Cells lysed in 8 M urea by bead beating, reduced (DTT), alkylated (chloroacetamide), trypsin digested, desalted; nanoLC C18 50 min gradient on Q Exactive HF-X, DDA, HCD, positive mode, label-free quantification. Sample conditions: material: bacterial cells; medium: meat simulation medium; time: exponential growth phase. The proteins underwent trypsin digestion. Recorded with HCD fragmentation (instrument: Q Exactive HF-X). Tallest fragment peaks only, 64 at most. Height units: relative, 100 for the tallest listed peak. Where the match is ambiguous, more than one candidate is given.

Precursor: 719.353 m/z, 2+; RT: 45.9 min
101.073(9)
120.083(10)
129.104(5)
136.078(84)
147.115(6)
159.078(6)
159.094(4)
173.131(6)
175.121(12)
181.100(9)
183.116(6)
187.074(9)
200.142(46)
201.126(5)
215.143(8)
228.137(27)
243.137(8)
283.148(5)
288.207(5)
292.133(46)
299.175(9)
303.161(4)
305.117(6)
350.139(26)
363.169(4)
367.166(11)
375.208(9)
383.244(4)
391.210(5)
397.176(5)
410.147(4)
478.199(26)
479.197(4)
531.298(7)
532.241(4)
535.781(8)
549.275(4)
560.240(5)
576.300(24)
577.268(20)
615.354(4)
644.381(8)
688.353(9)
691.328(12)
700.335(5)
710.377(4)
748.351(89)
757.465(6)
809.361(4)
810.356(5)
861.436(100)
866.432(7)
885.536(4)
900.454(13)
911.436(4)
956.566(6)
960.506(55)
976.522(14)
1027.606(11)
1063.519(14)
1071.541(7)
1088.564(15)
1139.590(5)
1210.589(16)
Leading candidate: DAYQVLGDC(+57.02)QLR - 99%
PTMs: carbamidomethylation on C9
Chemical formula: C60H96N18O21S
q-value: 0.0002
Taxon: Carnobacterium maltaromaticum
Ions assigned: {"861.44": "y7", "748.35": "y6", "136.08": "Imm-Y", "960.51": "y8", "292.13": "int(YQ)", "478.20": "b4", "350.14": "b3", "576.30": "y4", "577.27": "b5", "1088.56": "y9", "175.12": "y1", "691.33": "y5", "187.07": "b2", "101.07": "Imm-Q", "535.78": "y9-18^2+", "1071.54": "y9-17", "159.08": "a2", "288.21": "y2", "560.24": "b5-17", "363.17": "int(AYQ)", "549.28": "a5"}
Probable second peptide in the scan: NIFYSLSDDHVK, 2+, precursor 719.36. Ions: y1 147.12, b2 228.14, b3 375.21, y3 383.24, y6 700.34, y8 900.45, y9 1063.52, y10 1210.59